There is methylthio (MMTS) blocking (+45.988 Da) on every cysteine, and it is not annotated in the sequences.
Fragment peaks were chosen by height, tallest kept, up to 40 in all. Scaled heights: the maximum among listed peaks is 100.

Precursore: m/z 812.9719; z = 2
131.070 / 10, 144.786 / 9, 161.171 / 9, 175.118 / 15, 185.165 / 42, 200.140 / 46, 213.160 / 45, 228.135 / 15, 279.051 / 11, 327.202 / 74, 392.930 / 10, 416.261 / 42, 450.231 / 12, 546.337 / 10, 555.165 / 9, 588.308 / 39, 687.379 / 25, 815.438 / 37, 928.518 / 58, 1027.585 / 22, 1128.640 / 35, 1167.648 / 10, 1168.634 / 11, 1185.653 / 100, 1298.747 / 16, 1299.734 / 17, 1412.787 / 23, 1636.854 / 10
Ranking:
  IVNIGTVLQVGDGIAR, probability 0.99
Chemical formula: C71H125N21O22 | Calculated monoisotopic mass: 1623.9308 Da | Mass error: -1.0 ppm | Explained intensity: 86% | Cleavages seen: 11 of 15 | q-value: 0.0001 | Protein: ATP synthase subunit alpha, chloroplastic (atpA, P06283) | Species: Marchantia polymorpha | Observed mass: 1623.929 Da | Order not fixed by the main ion series: I1-V2, G11-D12, G13-A15
Assignments:
175.12 y1
416.26 y4
588.31 y6
687.38 y7
815.44 y8
928.52 y9
1027.59 y10
1128.64 y11
1185.65 y12
1298.75 y13
1412.79 y14
213.16 b2
327.20 b3
1167.65 y12-H2O
1168.63 y12-NH3
185.17 a2
200.14 NI-CO internal
228.14 NI internal

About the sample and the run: Biological source: Marchantia polymorpha. The proteins were cleaved with trypsin. Precursors were fragmented using HCD; instrument: Orbitrap Exploris 480.